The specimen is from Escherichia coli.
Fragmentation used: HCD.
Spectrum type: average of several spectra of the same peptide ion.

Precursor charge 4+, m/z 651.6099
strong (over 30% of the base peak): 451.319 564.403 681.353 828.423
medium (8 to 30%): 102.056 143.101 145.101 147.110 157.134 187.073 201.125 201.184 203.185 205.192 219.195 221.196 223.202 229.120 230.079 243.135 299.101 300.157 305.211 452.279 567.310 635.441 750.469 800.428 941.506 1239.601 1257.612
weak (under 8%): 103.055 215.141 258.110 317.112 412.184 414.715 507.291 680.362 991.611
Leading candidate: (+304.21)-FN(+0.98)NFINDSLLEGAIDALK(+304.21)
Match confidence: probable, 95%
Mods: an iTRAQ 8-plex tag on the N-terminus, deamidation on N2 and an iTRAQ 8-plex tag on K18 | Elemental formula: C104[13C]14H187N27[15N]2O36 | Theoretical neutral mass: 2602.4104 Da | Explained intensity: 77% | Backbone bonds with an ion: 11 of 17 | From protein: 6,7-dimethyl-8-ribityllumazine synthase (ribE, P61714) | Protein positions: 22-39 | Order not fixed by the main ion series: N6-S8, L9-E11, G12-I14
What each peak is:
immonium E	102.06
int(EG)	187.07
int(SL)	201.13
int(LE-CO)	215.14
int(ID)	229.12
int(N(+0.98)N)	230.08
int(LE)	243.14
int(EGA)	258.11
int(NDS-H2O)	299.10
int(LEG)	300.16
tag ion	305.21
int(NDS)	317.11
y1	451.32
b1	452.28
y2	564.40
b2	567.31
y3	635.44
b3	681.35
y4	750.47
a4	800.43
b4	828.42
b5	941.51
y7	991.61
b8-H2O	1239.60
b8	1257.61